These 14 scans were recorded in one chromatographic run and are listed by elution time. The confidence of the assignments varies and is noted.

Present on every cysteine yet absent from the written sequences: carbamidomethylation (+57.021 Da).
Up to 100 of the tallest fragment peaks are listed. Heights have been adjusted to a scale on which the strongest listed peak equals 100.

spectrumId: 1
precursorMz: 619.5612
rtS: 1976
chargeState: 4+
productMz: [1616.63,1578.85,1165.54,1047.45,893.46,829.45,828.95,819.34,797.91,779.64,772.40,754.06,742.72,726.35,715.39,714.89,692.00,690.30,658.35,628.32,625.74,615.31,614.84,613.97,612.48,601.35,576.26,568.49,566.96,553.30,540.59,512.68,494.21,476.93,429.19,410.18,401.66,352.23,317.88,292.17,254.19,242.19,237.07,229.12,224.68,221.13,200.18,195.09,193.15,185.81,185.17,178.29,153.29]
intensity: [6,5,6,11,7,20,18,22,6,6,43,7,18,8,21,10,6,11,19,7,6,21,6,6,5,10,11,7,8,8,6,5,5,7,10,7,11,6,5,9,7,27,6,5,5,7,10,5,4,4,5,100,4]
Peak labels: 658.35 = y11^2, 714.89 = y12^2, 476.93 = y12^3, 772.40 = y13^2, 828.95 = y14^2, 893.46 = y15^2, 195.09 = b2, 429.19 = b4, 576.26 = b5, 690.30 = b6, 819.34 = b7, 410.18 = b7^2, 1047.45 = b9, 401.66 = b7-NH3^2, 615.31 = prec-NH3^4, 829.45 = y14^2+i
Best match: HGYAFNELDLGKRE(me)PVTEEEK [very low]; HGYAFNELDLGKREPVTE(me)EEK [very low]; HGYAFNELDLGKREPVTEE(me)EK [very low]; HGYAFNELDLGKREPVTEEE(me)K [very low]
Localization is not certain.

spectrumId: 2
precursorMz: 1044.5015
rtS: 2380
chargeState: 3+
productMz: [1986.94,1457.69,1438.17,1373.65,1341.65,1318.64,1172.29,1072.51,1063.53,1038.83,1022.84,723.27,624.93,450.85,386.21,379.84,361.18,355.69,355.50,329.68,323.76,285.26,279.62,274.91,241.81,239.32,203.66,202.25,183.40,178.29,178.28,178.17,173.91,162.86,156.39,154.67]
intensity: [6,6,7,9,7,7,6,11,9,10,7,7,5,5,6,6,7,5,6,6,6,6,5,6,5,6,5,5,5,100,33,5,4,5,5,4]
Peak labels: 361.18 = y3, 1063.53 = y10, 1373.65 = y24^2, 1438.17 = y25^2, 386.21 = b3, 1318.64 = b11, 1341.65 = y24-CH4SO^2, 1072.51 = b9-H2O, 1038.83 = prec-NH3^3
Best match: KQEPYEN(deam)VTLDVEEQHQGSVM(ox)QALGER [very low]; KQEPYENVTLDVEEQ(deam)HQGSVM(ox)QALGER [very low]; KQEPYENVTLDVEEQHQ(deam)GSVM(ox)QALGER [very low]; KQEPYENVTLDVEEQHQGSVM(ox)QALGER with an M+1 precursor [very low]

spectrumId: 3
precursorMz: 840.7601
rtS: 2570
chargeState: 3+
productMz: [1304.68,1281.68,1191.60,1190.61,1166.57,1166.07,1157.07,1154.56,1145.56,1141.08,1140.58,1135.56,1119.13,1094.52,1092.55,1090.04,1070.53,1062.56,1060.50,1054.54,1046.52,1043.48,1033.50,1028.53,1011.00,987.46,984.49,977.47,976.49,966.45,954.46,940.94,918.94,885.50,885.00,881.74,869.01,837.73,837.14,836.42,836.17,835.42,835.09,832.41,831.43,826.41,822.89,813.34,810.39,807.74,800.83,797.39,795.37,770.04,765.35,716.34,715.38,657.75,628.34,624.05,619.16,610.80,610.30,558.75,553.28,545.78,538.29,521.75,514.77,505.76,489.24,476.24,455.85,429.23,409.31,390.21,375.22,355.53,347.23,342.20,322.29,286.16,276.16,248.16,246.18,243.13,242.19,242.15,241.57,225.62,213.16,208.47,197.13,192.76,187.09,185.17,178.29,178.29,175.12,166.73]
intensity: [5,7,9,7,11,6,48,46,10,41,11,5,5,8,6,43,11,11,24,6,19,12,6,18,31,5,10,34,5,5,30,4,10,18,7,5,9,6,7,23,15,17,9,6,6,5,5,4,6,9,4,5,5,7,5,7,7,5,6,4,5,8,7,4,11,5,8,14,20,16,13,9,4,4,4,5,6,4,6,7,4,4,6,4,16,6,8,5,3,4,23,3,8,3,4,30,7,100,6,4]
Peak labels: 248.16 = y2, 347.23 = y3, 826.41 = y15^2, 918.94 = y17^2, 954.46 = y18^2, 1011.00 = y19^2, 1046.52 = y20^2, 1090.04 = y21^2, 1154.56 = y22^2, 770.04 = y22^3, 807.74 = y23^3, 213.16 = b2, 342.20 = b3, 429.23 = b4, 795.37 = b16^2, 1145.56 = y22-H2O^2, 185.17 = a2, 835.09 = prec-NH3^3, 835.42 = prec-NH3^3+i
Best match: VLESAIANAEHND(-h2o)GADIDDLKVTK [very low]; VLESAIANAEHNDGAD(-h2o)IDDLKVTK [very low]; VLESAIANAE(-h2o)HNDGADIDDLKVTK [very low]
Localization is not certain.

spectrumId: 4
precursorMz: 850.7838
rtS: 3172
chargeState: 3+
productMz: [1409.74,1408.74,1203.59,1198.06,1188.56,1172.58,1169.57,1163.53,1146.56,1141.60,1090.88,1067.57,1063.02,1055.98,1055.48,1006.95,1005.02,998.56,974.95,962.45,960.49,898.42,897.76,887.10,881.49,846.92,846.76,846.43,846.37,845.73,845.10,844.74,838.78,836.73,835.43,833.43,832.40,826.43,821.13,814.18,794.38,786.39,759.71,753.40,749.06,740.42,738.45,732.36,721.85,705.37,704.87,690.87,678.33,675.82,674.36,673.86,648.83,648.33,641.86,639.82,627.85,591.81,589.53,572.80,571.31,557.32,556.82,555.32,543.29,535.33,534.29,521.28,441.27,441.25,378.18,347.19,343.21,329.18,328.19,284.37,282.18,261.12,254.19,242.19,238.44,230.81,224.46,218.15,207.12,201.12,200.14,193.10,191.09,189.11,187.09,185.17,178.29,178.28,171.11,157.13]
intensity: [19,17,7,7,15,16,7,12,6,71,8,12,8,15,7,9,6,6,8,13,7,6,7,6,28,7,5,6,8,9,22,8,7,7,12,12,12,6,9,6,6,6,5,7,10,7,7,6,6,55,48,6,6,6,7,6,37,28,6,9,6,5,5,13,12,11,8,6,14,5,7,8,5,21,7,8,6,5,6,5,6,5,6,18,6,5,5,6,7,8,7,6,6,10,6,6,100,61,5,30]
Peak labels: 543.29 = y5, 881.49 = y8, 441.25 = y8^2, 1141.60 = y10, 571.31 = y10^2, 627.85 = y11^2, 738.45 = b6, 1067.57 = b9, 534.29 = b9^2, 648.33 = b11^2, 1408.74 = b12, 704.87 = b12^2, 753.40 = b13^2, 639.82 = b11-NH3^2, 826.43 = b14-NH3^2, 282.18 = int(LPA), 648.83 = b11^2+i, 705.37 = b12^2+i, 1409.74 = b12+i
Best match: RHFLALEAENNLPYPQLPAEAR with an M+1 precursor [high]
Modified residues: none
Explained intensity: 34%
Organism: Escherichia coli

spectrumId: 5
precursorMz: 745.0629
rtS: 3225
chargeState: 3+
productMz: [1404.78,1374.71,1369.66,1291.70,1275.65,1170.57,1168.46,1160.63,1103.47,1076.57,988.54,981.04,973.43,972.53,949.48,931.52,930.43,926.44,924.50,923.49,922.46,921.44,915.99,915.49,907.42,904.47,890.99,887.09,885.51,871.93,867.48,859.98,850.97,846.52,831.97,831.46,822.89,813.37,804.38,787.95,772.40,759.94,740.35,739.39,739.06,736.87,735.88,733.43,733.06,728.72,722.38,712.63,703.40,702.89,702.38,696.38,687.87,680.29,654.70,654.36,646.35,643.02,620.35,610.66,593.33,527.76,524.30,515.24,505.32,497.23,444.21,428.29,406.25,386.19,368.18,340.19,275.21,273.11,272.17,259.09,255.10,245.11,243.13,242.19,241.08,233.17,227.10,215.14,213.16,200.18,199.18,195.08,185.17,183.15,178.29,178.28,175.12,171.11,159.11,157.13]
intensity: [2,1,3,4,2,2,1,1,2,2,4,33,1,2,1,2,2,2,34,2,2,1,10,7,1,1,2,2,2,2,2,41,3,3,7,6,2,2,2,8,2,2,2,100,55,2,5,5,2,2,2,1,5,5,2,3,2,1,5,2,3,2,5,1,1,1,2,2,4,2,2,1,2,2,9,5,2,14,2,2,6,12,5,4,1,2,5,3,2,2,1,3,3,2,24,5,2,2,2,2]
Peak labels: 275.21 = y2, 406.25 = y3, 505.32 = y4, 620.35 = y5, 733.43 = y6, 846.52 = y7, 1076.57 = y9, 1291.70 = y11, 646.35 = y11^2, 1404.78 = y12, 702.89 = y12^2, 787.95 = y14^2, 831.46 = y15^2, 859.98 = y16^2, 924.50 = y17^2, 981.04 = y18^2, 654.36 = y18^3, 273.11 = b2, 386.19 = b3, 515.24 = b4, 850.97 = y16-H2O^2, 915.49 = y17-H2O^2, 255.10 = b2-H2O, 368.18 = b3-H2O, 497.23 = b4-H2O, 1369.66 = b13-H2O, 245.11 = a2, 739.06 = prec-H2O^3, 739.39 = prec-NH3^3, 171.11 = int(GI), 215.14 = int(EI-CO), 243.13 = int(EI), 654.70 = y18^3+i, 703.40 = y12^2+i, 831.97 = y15^2+i, 915.99 = y17-H2O^2+i
Best match: E(me)EIEGSGILSKDDIIDVMKK [low]; EE(me)IEGSGILSKDDIIDVMKK [low]
Localization is not certain.
Organism: Escherichia coli

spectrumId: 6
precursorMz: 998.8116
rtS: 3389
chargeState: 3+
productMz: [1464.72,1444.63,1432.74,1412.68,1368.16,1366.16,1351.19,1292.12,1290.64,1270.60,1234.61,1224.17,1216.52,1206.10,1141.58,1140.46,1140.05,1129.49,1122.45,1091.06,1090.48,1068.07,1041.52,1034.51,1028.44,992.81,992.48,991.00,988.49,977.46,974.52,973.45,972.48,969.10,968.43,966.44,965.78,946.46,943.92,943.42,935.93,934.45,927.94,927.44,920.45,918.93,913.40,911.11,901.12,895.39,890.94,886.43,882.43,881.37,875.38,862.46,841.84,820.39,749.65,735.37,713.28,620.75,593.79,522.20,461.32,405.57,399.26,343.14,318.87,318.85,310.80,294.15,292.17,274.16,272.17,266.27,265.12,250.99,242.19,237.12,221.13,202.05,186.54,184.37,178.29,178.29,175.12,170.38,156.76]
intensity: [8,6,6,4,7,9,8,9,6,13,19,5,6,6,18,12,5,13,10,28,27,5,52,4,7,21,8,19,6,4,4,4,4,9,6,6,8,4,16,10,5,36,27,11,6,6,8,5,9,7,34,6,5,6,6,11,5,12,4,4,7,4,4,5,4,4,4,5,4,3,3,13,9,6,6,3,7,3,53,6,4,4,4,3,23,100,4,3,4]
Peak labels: 820.39 = y8, 890.94 = y17^2, 934.45 = y18^2, 991.00 = y19^2, 1041.52 = y20^2, 1091.06 = y21^2, 1141.58 = y22^2, 1206.10 = y23^2, 1234.61 = y24^2, 1292.12 = y25^2, 265.12 = b2, 713.28 = b6, 913.40 = b8, 882.43 = y17-NH3^2, 895.39 = b8-H2O, 237.12 = a2, 992.81 = prec-H2O^3
Best match: YTFDGETVTLSPSQGVNQLHGGPE(me)GFDK [very low]; YTFDGETVTLSPSQGVNQLHGGPEGFD(me)K [very low]
Localization is not certain.

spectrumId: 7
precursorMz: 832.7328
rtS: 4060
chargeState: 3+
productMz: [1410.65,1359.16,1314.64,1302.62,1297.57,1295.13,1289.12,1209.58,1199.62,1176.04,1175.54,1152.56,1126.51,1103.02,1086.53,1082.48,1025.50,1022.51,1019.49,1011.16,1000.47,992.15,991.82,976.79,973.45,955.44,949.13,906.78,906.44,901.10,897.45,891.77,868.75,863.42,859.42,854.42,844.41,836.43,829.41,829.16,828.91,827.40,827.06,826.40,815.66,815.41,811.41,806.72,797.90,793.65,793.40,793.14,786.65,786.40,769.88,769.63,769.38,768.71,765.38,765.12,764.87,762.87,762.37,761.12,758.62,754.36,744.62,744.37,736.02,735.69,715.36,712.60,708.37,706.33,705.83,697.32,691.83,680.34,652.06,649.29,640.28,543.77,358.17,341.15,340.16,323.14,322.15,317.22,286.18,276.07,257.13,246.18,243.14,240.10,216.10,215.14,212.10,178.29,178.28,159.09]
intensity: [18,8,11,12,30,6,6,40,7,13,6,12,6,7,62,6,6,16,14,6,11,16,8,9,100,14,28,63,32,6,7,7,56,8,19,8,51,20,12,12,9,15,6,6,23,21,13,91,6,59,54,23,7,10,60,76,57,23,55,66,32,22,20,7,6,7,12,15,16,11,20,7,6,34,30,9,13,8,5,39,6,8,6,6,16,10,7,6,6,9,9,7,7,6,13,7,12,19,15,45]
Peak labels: 246.18 = y2, 317.22 = y3, 715.36 = y7, 844.41 = y8, 973.45 = y9, 1086.53 = y10, 543.77 = y10^2, 1199.62 = y11, 1314.64 = y12, 216.10 = b2, 708.37 = b6, 836.43 = b7, 1022.51 = b8, 1297.57 = b10, 649.29 = b10^2, 1410.65 = b11, 705.83 = b11^2, 762.37 = b12^2, 1175.54 = b20^2, 826.40 = y8-H2O, 955.44 = y9-H2O, 640.28 = b10-H2O^2, 697.32 = b11-NH3^2, 827.06 = prec-NH3^3, 159.09 = imm. W, 706.33 = b11^2+i, 762.87 = b12^2+i, 827.40 = prec-NH3^3+i, 1176.04 = b20^2+i
Best match: NTLLHEQWCDLLEEN(-nh3)SVDAVK [moderate]

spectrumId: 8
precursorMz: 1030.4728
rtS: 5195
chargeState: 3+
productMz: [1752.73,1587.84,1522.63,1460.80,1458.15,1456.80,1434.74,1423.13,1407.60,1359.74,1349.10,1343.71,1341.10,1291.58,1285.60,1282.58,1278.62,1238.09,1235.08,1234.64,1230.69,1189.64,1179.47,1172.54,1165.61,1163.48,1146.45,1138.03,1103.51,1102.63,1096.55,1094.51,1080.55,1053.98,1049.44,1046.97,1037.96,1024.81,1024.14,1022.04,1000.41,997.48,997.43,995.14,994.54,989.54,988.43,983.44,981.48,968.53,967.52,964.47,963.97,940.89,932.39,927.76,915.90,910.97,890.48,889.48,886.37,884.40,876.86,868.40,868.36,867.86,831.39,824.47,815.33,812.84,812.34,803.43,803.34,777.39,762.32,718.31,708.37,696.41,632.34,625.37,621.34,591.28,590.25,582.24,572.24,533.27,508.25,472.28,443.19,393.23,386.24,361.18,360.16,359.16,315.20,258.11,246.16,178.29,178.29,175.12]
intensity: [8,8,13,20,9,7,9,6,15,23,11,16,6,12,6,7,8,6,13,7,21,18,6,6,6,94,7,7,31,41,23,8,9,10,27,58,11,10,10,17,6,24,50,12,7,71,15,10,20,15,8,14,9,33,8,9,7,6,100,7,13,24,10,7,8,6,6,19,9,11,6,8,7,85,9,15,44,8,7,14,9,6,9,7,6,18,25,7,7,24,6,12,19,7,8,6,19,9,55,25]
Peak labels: no assignments
Best match: no confident match

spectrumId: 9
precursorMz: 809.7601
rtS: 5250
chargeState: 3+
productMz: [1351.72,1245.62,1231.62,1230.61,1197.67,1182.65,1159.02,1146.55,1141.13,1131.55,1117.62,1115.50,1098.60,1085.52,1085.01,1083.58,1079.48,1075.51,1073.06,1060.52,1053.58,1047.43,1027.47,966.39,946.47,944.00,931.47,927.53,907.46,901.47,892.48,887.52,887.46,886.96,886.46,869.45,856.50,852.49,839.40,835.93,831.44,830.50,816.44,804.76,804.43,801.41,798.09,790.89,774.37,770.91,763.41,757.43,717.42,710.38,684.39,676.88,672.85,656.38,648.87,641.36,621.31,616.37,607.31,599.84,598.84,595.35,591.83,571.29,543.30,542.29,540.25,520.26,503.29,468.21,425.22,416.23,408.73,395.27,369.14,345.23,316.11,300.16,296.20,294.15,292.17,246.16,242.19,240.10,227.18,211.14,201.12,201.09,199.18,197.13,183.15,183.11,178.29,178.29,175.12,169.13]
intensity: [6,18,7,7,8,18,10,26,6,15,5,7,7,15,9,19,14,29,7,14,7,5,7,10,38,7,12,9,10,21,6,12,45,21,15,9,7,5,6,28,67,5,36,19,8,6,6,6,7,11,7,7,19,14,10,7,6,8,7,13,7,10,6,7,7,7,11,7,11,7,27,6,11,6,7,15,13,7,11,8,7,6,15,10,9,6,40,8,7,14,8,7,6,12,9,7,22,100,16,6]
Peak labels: no assignments
Best match: not identified

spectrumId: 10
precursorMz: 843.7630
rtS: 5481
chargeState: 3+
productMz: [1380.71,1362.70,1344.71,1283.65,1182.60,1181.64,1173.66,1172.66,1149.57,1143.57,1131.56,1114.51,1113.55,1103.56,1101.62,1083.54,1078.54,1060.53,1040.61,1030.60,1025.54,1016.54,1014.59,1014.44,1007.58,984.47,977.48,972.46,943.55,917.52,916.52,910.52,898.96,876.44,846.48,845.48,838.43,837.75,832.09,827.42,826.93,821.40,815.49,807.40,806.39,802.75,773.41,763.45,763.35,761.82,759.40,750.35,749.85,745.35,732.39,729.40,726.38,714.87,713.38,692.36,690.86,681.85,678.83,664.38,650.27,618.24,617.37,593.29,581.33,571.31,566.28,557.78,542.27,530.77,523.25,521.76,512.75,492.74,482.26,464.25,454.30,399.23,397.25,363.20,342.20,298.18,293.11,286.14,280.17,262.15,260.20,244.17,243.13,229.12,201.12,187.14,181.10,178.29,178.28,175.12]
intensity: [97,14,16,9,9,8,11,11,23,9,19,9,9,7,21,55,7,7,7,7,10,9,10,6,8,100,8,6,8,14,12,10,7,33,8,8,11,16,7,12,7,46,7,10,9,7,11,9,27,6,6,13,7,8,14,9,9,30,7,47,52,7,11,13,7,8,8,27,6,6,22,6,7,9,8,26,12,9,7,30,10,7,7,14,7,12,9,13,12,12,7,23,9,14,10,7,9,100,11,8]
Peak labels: no assignments
Best match: unassigned

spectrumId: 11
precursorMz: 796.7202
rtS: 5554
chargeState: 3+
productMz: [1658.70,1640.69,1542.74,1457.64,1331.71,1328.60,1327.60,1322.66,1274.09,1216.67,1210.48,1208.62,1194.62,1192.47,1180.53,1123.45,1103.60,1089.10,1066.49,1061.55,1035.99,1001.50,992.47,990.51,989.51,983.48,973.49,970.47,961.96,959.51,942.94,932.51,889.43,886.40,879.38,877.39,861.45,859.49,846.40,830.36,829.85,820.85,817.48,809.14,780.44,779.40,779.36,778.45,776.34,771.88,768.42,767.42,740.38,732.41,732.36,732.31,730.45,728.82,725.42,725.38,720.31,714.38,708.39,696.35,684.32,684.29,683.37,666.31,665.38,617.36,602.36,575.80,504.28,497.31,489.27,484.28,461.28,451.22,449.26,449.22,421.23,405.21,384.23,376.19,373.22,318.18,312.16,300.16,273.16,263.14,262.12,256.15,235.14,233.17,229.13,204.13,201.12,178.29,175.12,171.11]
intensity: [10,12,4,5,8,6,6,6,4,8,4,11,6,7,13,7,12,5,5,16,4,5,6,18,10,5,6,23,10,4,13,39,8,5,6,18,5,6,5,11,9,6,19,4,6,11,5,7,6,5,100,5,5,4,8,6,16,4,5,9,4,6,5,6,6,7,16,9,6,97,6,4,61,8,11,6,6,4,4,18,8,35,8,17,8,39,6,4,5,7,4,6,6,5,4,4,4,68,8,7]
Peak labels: 175.12 = y1, 405.21 = y3, 504.28 = y4, 617.36 = y5, 730.45 = y6, 817.48 = y7, 932.51 = y8, 1061.55 = y9, 1208.62 = y10, 1322.66 = y11, 1542.74 = y13, 771.88 = y13^2, 970.47 = y16^2, 1035.99 = y17^2, 171.11 = b2, 318.18 = b3, 449.22 = b4, 732.36 = b6, 846.40 = b7, 1066.49 = b9, 1180.53 = b10, 1327.60 = b11, 1658.70 = b14, 961.96 = y16-NH3^2, 886.40 = b8-NH3, 1640.69 = b14-H2O, 421.23 = a4, 201.12 = int(SI), 262.12 = int(NF), 732.31 = int(PWNGYN), 1328.60 = b11+i
Best match: VAFMPWNGYNFEDSILVSE(me)R [low]

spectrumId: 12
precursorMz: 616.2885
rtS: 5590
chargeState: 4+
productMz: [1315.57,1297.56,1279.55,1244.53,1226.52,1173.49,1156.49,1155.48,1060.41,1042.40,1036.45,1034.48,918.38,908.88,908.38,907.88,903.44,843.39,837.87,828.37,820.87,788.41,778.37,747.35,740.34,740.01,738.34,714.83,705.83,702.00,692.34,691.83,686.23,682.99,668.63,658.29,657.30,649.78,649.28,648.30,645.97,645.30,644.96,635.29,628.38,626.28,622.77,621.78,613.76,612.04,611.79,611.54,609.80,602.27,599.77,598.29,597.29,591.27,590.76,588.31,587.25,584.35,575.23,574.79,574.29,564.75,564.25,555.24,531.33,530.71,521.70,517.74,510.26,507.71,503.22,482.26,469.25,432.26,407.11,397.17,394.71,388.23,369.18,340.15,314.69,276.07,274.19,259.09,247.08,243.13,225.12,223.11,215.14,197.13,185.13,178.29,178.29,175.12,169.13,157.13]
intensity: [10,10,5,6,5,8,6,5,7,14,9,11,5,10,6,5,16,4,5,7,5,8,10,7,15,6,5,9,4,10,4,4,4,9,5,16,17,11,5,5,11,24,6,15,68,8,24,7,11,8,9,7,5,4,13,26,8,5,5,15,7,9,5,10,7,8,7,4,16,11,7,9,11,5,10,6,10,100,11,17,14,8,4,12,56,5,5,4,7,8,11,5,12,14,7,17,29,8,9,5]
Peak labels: 175.12 = y1, 274.19 = y2, 432.26 = y4, 531.33 = y5, 628.38 = y6, 314.69 = y6^2, 788.41 = y7, 394.71 = y7^2, 903.44 = y8, 1034.48 = y9, 517.74 = y9^2, 574.29 = y10^2, 609.80 = y11^2, 243.13 = b2, 778.37 = b7, 1060.41 = b9, 1173.49 = b10, 1244.53 = b11, 1315.57 = b12, 225.12 = b2-H2O, 340.15 = b3-H2O, 397.17 = b4-H2O, 510.26 = b5-H2O, 597.29 = b6-H2O, 1042.40 = b9-H2O, 1155.48 = b10-H2O, 1226.52 = b11-H2O, 1297.56 = b12-H2O, 215.14 = a2, 611.79 = prec-H2O^4, 612.04 = prec-NH3^4, 157.13 = int(IA-CO), 169.13 = int(PV-CO), 185.13 = int(IA), 197.13 = int(PV), 247.08 = int(MD), 276.07 = int(DC), 407.11 = int(MDC), 574.79 = y10^2+i, 1156.49 = b10-H2O+i
Best match: ELDGLSYEEIAAIMDCPVGTVR with an aluminium ion in place of three protons (+23.958 Da) (unlocalised) [high]
Organism: Escherichia coli

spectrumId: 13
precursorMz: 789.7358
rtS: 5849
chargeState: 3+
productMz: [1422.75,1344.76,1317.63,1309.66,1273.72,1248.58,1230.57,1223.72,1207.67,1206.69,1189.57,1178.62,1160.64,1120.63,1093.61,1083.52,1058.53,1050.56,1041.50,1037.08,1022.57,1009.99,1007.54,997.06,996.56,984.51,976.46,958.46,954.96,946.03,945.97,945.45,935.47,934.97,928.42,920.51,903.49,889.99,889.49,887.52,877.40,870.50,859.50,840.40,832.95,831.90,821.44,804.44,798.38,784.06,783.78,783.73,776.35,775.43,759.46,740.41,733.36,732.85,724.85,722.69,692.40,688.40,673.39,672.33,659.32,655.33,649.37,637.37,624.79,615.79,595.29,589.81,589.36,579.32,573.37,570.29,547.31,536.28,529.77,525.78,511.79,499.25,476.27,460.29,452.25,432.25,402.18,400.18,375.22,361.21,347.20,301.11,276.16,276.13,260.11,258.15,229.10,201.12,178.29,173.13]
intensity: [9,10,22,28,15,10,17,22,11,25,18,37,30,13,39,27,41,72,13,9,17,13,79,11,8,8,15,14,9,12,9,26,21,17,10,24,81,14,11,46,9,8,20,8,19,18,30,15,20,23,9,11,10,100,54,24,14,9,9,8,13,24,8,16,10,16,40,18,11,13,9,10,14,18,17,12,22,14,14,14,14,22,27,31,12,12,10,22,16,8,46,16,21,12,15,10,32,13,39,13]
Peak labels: 347.20 = y3, 460.29 = y4, 573.37 = y5, 688.40 = y6, 775.43 = y7, 903.49 = y8, 452.25 = y8^2, 1050.56 = y9, 525.78 = y9^2, 1178.62 = y10, 589.81 = y10^2, 1309.66 = y11, 655.33 = y11^2, 1422.75 = y12, 934.97 = y16^2, 984.51 = y17^2, 400.18 = b5, 499.25 = b6, 570.29 = b7, 798.38 = b9, 945.45 = b10, 1058.53 = b11, 1189.57 = b12, 1317.63 = b13, 928.42 = b10-NH3, 1041.50 = b11-NH3, 783.73 = prec-H2O^3, 784.06 = prec-NH3^3, 301.11 = int(DGGA), 935.47 = y16^2+i
Best match: VDGGAVANNFLMQFQSDILGTR(me) [high]
Modified residues: methylation on R22
Precursor error: +7.0 ppm
Explained intensity: 39%
Organism: Escherichia coli

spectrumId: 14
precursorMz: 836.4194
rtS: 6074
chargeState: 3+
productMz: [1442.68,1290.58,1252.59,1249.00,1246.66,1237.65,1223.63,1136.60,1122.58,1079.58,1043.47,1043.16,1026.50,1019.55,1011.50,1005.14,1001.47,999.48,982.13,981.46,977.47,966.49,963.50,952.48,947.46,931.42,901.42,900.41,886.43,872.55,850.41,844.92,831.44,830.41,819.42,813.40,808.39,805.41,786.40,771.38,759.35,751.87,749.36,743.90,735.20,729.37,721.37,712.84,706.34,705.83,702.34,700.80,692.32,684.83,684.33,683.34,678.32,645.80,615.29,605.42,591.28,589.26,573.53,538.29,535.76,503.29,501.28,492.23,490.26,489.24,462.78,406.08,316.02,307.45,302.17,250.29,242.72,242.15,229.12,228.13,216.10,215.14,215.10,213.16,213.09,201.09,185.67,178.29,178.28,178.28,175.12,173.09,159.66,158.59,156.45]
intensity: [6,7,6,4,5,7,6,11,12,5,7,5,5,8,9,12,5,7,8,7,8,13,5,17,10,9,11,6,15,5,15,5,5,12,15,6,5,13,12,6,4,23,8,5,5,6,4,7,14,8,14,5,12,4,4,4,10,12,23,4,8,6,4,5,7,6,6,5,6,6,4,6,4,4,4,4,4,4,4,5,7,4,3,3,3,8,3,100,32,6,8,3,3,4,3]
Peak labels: 175.12 = y1, 490.26 = y4, 706.34 = y6, 819.42 = y7, 966.49 = y8, 1079.58 = y9, 1136.60 = y10, 1237.65 = y11, 900.41 = b8, 999.48 = b9, 1252.59 = b12-H2O, 830.41 = prec-H2O^3
Best match: WDEVGVDVVAEATGLFLTDE(me)TAR [very low]

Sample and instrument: The material is from Escherichia coli. The study examines how the 30S ribosomal subunit is recruited to mRNAs by ribosomal protein bS1 and RNA polymerase, combining cryo-EM, single-molecule fluorescence and whole-cell cross-linking mass spectrometry. These runs are peptide size-exclusion fractions of one cross-linked E. coli sample enriched by RNA polymerase (RpoB) pull-down, each injected once or twice. Cleavage enzyme: trypsin. Instrument: Orbitrap Fusion Lumos (fragmentation by HCD).